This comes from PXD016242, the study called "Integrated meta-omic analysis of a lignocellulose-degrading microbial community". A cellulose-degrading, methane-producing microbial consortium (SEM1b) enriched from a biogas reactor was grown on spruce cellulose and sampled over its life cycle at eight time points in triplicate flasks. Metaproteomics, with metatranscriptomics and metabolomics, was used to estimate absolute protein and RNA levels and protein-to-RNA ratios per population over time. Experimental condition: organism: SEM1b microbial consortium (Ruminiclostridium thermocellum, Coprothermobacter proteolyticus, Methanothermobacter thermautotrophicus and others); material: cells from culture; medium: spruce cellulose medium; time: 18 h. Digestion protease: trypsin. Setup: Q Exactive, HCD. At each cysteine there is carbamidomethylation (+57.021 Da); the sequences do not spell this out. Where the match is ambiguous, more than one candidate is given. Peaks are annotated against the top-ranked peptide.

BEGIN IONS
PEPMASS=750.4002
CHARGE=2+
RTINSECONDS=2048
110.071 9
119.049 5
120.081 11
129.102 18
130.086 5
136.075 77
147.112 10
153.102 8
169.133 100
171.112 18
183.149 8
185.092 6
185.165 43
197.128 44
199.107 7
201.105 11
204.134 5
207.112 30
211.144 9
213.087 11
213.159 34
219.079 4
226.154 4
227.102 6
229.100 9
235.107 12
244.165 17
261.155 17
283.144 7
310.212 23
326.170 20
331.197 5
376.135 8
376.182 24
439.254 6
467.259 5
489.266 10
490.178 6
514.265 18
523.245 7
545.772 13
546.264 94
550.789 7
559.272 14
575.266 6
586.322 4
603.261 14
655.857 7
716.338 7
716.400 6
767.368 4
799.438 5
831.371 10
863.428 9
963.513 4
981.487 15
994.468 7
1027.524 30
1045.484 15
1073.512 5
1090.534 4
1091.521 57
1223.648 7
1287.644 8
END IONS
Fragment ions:
147.112,y1 +K
204.134,y2 +G
261.155,y3 +G
376.182,y4 +N[Deamidated]
489.266,y5 +I
863.428,y8 +M[Oxidation]NI
994.468,y9 +M
1091.521,y10 +P
546.264,y10^2
1287.644,y12 +PV
213.159,b2 +VL
310.212,b3 +P
129.102,y1-18
130.086,y1-17
1027.524,y10-64
514.265,y10-64^2
1223.648,y12-64
185.165,a2
376.135,internal PMM[Oxidation]
490.178,internal PMM[Oxidation]N
603.261,internal PMM[Oxidation]NI
Interpretation: VLPVPMM[Oxidation]NIIN[Deamidated]GGK (possible); alternatively VLPVPMM[Oxidation]NILN[Deamidated]GGK (possible)
The sequence fits with Ile and with Leu.
Precursor neutral mass: 1498.786 Da